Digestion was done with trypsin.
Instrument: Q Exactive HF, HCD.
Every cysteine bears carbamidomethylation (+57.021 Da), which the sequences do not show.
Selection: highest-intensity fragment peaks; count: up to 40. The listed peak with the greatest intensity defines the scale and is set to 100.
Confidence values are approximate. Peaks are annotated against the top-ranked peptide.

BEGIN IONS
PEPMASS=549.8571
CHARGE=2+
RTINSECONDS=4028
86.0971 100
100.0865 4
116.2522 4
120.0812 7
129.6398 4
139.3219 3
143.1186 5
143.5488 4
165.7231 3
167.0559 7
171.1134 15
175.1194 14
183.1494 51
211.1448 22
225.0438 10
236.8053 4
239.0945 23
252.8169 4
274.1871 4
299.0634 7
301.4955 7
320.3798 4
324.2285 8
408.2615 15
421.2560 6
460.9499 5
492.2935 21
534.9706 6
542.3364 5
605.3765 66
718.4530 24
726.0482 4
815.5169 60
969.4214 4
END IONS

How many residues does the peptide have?
Peptide length = 10 residues.

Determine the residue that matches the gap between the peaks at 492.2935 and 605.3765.
Observed 113.0830, residue mass 113.0841, matched to leucine or isoleucine (L/I).

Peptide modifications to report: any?
None to report.

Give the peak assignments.
86.10 imm. L/I; 120.08 imm. F; 143.12 a2; 171.11 b2; 175.12 y1; 183.15 LP-CO internal; 211.14 LP internal; 274.19 y2; 324.23 LPI internal; 408.26 y7^2; 421.26 y3; 492.29 y4; 542.34 PILAF internal; 605.38 y5; 718.45 y6; 815.52 y7

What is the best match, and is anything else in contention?
LGLPILAFVR
Probability: 99%